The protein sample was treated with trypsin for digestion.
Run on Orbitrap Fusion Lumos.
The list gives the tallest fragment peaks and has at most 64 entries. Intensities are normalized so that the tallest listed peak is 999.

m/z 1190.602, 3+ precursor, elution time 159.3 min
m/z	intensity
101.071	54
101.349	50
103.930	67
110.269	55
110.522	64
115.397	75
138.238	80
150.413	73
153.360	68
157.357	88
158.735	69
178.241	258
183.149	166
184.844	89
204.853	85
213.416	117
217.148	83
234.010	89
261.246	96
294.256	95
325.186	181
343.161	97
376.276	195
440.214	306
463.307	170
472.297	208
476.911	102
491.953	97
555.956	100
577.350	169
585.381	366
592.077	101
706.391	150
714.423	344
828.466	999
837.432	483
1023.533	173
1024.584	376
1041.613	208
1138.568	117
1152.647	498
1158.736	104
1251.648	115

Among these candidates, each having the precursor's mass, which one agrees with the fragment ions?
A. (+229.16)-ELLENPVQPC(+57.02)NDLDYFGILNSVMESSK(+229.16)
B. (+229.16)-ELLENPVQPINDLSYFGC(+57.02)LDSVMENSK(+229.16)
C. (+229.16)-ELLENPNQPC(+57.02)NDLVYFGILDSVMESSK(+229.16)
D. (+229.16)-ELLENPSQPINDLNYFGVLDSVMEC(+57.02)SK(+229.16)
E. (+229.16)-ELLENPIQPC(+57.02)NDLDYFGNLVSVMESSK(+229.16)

Choice B ((+229.16)-ELLENPVQPINDLSYFGC(+57.02)LDSVMENSK(+229.16)). Matched b and y ions stand at 8 for A, 14 for B, 6 for C, 6 for D and 6 for E.

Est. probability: 99%
Assignments: 101.071 imm. Q, 325.186 int(PVQ), 343.161 int(IND), 376.276 y1, 440.214 int(ENPV), 463.307 y2, 472.297 b2, 577.350 y3, 585.381 b3, 706.391 y4, 714.423 b4, 828.466 b5, 837.432 y5, 1023.533 y7, 1024.584 b7, 1138.568 y8, 1152.647 b8, 1251.648 y9